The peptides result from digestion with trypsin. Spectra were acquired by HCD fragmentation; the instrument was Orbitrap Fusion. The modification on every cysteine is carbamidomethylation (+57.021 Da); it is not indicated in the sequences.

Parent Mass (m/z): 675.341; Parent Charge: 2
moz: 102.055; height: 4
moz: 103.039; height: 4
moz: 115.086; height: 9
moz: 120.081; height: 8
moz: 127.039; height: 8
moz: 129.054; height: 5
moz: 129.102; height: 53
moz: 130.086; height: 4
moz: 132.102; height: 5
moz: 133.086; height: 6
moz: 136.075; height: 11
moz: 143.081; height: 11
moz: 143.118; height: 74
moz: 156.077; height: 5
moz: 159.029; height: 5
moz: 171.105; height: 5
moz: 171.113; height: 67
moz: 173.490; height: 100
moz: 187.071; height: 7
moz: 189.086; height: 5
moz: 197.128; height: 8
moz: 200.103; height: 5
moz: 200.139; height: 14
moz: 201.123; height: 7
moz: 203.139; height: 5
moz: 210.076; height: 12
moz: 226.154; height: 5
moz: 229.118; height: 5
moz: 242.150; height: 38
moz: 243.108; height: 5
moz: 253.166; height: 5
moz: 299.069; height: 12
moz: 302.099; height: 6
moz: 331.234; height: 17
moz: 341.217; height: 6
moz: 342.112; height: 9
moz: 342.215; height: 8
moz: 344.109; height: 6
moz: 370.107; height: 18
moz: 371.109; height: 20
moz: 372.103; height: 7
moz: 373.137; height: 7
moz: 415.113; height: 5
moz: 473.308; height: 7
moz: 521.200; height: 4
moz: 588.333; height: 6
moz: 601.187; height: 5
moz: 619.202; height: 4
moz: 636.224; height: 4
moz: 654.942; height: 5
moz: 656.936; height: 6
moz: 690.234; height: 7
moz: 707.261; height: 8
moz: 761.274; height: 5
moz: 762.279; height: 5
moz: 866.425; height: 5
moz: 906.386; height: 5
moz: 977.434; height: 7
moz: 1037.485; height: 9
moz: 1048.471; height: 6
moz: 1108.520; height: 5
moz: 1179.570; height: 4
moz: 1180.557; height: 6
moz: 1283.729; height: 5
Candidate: AVAAGNYDDAAKAL
Confidence in the match: confident
Runners-up: none in contention
Mods: none; Formula: C58H92N16O21; Intensity explained: 38%; Bond coverage: 9 of 13; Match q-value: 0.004; Specificity: one end was not made by the enzyme; Residues the ladder does not order: A1-V2, G5-N6, Y7-D8
Annotated peaks:
moz: 102.055; height: 4; annotation: ?
moz: 103.039; height: 4; annotation: ?
moz: 115.086; height: 9; annotation: ?
moz: 120.081; height: 8; annotation: ?
moz: 127.039; height: 8; annotation: ?
moz: 129.054; height: 5; annotation: ?
moz: 129.102; height: 53; annotation: ?
moz: 130.086; height: 4; annotation: ?
moz: 132.102; height: 5; annotation: y(1)
moz: 133.086; height: 6; annotation: ?
moz: 136.075; height: 11; annotation: Y immonium
moz: 143.081; height: 11; annotation: ?
moz: 143.118; height: 74; annotation: a(2)
moz: 156.077; height: 5; annotation: ?
moz: 159.029; height: 5; annotation: ?
moz: 171.105; height: 5; annotation: ?
moz: 171.113; height: 67; annotation: b(2)
moz: 173.490; height: 100; annotation: ?
moz: 187.071; height: 7; annotation: ?
moz: 189.086; height: 5; annotation: ?
moz: 197.128; height: 8; annotation: ?
moz: 200.103; height: 5; annotation: internal AAG
moz: 200.139; height: 14; annotation: ?
moz: 201.123; height: 7; annotation: ?
moz: 203.139; height: 5; annotation: y(2)
moz: 210.076; height: 12; annotation: ?
moz: 226.154; height: 5; annotation: ?
moz: 229.118; height: 5; annotation: ?
moz: 242.150; height: 38; annotation: b(3)
moz: 243.108; height: 5; annotation: internal AGN
moz: 253.166; height: 5; annotation: ?
moz: 299.069; height: 12; annotation: ?
moz: 302.099; height: 6; annotation: internal DDA
moz: 331.234; height: 17; annotation: y(3)
moz: 341.217; height: 6; annotation: ?
moz: 342.112; height: 9; annotation: ?
moz: 342.215; height: 8; annotation: internal AAKA
moz: 344.109; height: 6; annotation: ?
moz: 370.107; height: 18; annotation: ?
moz: 371.109; height: 20; annotation: ?
moz: 372.103; height: 7; annotation: ?
moz: 373.137; height: 7; annotation: internal DDAA
moz: 415.113; height: 5; annotation: ?
moz: 473.308; height: 7; annotation: y(5)
moz: 521.200; height: 4; annotation: ?
moz: 588.333; height: 6; annotation: y(6)
moz: 601.187; height: 5; annotation: ?
moz: 619.202; height: 4; annotation: ?
moz: 636.224; height: 4; annotation: ?
moz: 654.942; height: 5; annotation: ?
moz: 656.936; height: 6; annotation: ?
moz: 690.234; height: 7; annotation: ?
moz: 707.261; height: 8; annotation: ?
moz: 761.274; height: 5; annotation: ?
moz: 762.279; height: 5; annotation: ?
moz: 866.425; height: 5; annotation: y(8)
moz: 906.386; height: 5; annotation: ?
moz: 977.434; height: 7; annotation: ?
moz: 1037.485; height: 9; annotation: y(10)
moz: 1048.471; height: 6; annotation: ?
moz: 1108.520; height: 5; annotation: y(11)
moz: 1179.570; height: 4; annotation: y(12)
moz: 1180.557; height: 6; annotation: ?
moz: 1283.729; height: 5; annotation: ?